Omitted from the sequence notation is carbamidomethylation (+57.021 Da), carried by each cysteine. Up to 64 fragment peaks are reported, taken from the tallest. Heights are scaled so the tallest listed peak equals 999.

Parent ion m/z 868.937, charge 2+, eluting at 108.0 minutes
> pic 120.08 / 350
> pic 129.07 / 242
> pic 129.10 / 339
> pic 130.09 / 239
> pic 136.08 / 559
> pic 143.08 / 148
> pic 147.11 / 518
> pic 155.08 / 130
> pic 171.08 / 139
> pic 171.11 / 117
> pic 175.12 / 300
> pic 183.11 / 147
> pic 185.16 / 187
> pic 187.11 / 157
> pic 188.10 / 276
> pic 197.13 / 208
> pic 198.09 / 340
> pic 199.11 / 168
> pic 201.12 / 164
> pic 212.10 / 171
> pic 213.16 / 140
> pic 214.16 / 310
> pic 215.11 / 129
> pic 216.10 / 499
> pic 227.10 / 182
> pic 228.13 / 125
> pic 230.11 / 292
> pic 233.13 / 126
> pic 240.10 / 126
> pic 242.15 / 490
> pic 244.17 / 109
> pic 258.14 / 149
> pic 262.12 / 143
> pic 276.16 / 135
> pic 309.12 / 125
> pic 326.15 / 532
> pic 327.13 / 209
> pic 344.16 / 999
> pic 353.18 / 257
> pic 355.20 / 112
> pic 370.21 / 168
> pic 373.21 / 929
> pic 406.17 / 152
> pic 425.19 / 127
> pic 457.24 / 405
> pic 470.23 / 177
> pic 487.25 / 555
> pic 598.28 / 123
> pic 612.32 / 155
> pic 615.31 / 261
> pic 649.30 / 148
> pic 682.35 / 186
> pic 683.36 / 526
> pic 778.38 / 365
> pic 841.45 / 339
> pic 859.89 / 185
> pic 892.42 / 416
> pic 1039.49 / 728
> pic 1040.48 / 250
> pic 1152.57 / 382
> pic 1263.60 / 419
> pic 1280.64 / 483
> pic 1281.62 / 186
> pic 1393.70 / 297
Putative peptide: NTQIQLFNYQNPEK (confidence 99%)
Chemical formula: C77H117N21O25; Matched intensity: 71%; Cleavages seen: 12 of 13; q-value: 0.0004; Protein: V-type proton ATPase subunit S1 (vha-19, Q9TYW1); Precursor neutral mass: 1735.859 Da; Peptide ends: one end was not made by the enzyme
Marked peaks:
147.11 → y1
276.16 → y2
373.21 → y3
487.25 → y4
615.31 → y5
778.38 → y6
892.42 → y7
1039.49 → y8
1152.57 → y9
1280.64 → y10
1393.70 → y11
216.10 → b2
344.16 → b3
457.24 → b4
129.10 → y1-H2O
130.09 → y1-NH3
258.14 → y2-H2O
355.20 → y3-H2O
470.23 → y4-NH3
598.28 → y5-NH3
1263.60 → y10-NH3
198.09 → b2-H2O
326.15 → b3-H2O
327.13 → b3-NH3
188.10 → a2
199.11 → int(PE-CO)
212.10 → int(NP)
214.16 → int(QI-CO)
227.10 → int(PE)
230.11 → int(TQ)
242.15 → int(QI)
370.21 → int(QIQ)
406.17 → int(NYQ)
120.08 → immonium F
136.08 → immonium Y

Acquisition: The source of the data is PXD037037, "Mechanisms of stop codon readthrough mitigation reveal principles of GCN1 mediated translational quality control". Species listed for the study: Caenorhabditis elegans and Homo sapiens. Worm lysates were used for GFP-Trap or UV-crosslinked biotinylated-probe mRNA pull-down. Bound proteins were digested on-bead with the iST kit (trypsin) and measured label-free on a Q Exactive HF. enzyme=trypsin. Spectra were recorded on Q Exactive HF using HCD fragmentation.